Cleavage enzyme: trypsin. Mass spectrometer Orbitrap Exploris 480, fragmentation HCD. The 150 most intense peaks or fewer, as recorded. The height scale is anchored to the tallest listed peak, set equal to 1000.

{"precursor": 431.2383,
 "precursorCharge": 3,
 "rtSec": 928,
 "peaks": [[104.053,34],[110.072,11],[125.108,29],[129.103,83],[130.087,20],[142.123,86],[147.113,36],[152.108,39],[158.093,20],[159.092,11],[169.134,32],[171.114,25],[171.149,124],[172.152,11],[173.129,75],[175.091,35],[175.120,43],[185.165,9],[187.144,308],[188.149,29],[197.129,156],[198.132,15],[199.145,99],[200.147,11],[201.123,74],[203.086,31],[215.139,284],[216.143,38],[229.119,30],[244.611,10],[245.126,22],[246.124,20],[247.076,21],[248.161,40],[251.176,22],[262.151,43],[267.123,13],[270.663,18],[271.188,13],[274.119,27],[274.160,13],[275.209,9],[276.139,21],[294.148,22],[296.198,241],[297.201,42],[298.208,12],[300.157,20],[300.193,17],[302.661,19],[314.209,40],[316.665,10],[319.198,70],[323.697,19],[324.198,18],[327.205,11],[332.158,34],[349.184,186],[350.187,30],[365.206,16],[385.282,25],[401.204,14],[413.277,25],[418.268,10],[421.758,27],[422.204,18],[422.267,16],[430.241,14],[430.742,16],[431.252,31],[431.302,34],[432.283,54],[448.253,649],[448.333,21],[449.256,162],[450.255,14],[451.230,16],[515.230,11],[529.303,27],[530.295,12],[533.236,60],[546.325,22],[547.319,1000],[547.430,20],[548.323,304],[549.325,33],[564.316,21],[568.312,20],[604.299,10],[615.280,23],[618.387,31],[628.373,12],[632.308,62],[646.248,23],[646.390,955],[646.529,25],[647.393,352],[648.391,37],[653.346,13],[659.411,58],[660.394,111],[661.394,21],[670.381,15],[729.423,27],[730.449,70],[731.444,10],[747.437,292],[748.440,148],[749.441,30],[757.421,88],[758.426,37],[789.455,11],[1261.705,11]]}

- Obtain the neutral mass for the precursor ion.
  1290.693 Da, calculated as (m/z − 1.00728) × 3.

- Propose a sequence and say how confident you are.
  M(ox)KEQVIDIATK (confidence 99%)

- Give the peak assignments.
  104.053 -> M immonium | 129.103 -> y1-H2O | 130.087 -> y1-NH3 | 147.113 -> y1 | 248.161 -> y2 | 267.123 -> b4++ | 274.160 -> y5++ | 276.139 -> b2 | 300.157 -> int DIA | 319.198 -> y3 | 401.204 -> int DIAT | 422.204 -> b7-NH3++ | 515.230 -> b4-H2O | 529.303 -> y5-H2O | 533.236 -> b4 | 547.319 -> y5 | 548.323 -> y5 isotope | 549.325 -> y5 2nd isotope | 564.316 -> y10-NH3++ | 568.312 -> b5-CH4SO | 615.280 -> b5-NH3 | 632.308 -> b5 | 660.394 -> y6 | 661.394 -> y6 isotope
Likely interfering peptide: LTVVVSSR (2+, m/z 430.77): 175.120 -> y1 | 215.139 -> b2 | 262.151 -> y2 | 314.209 -> b3 | 349.184 -> y3 | 413.277 -> b4 | 448.253 -> y4 | 646.390 -> y6 | 747.437 -> y7